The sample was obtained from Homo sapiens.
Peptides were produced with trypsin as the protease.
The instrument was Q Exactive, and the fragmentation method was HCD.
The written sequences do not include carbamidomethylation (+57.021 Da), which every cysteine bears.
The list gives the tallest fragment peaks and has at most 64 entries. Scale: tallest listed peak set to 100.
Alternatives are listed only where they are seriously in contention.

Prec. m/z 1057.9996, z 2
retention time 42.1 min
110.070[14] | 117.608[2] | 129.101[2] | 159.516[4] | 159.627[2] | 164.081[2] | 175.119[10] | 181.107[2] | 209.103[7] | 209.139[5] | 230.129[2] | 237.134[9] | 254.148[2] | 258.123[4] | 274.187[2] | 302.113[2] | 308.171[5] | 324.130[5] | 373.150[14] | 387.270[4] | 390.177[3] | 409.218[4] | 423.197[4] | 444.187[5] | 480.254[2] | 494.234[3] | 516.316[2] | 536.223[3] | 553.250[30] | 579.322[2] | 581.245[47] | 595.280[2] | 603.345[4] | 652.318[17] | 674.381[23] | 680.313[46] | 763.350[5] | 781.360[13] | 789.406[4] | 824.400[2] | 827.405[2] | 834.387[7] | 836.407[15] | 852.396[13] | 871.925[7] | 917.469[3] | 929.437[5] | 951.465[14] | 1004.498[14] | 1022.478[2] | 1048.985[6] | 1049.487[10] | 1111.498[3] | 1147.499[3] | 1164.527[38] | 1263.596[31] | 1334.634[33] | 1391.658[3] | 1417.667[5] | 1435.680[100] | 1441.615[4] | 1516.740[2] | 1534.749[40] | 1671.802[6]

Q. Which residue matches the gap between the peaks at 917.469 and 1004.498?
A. Taking the difference yields 87.029, in agreement with serine (S), residue mass 87.032.

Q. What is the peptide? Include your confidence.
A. AWDAHVTAVCSQDASELVR (prob. 0.99)

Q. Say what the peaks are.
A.
immonium H 110.07
y1 175.12
int. AH-CO 181.11
int. AH 209.10
int. HV-CO 209.14
a2 230.13
int. HV 237.13
b2 258.12
y2 274.19
int. WD 302.11
int. AHV 308.17
int. DAH 324.13
b3 373.15
y3 387.27
int. AHVT 409.22
int. DAHV 423.20
b4 444.19
y9-NH3(2+) 494.23
y4 516.32
a5 553.25
b5 581.25
y5 603.35
a6 652.32
y6 674.38
b6 680.31
b7-H2O 763.35
b7 781.36
y7 789.41
a8 824.40
y15-H2O(2+) 827.41
b8-H2O 834.39
y15(2+) 836.41
b8 852.40
y16(2+) 871.93
y8 917.47
y17(2+) 929.44
b9 951.47
y9 1004.50
y18(2+) 1022.48
precursor-H2O(2+) 1048.99
precursor-NH3(2+) 1049.49
b10 1111.50
y10-NH3 1147.50
y10 1164.53
y11 1263.60
y12 1334.63
y13-H2O 1417.67
y13 1435.68
b13 1441.62
y14-H2O 1516.74
y14 1534.75
y15 1671.80

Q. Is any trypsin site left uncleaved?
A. Missed cleavages: none.

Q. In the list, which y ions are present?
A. y1, y2, y3, y4, y5, y6, y7, y8, y9, y10, y11, y12, y13, y14, y15, y16, y17 and y18.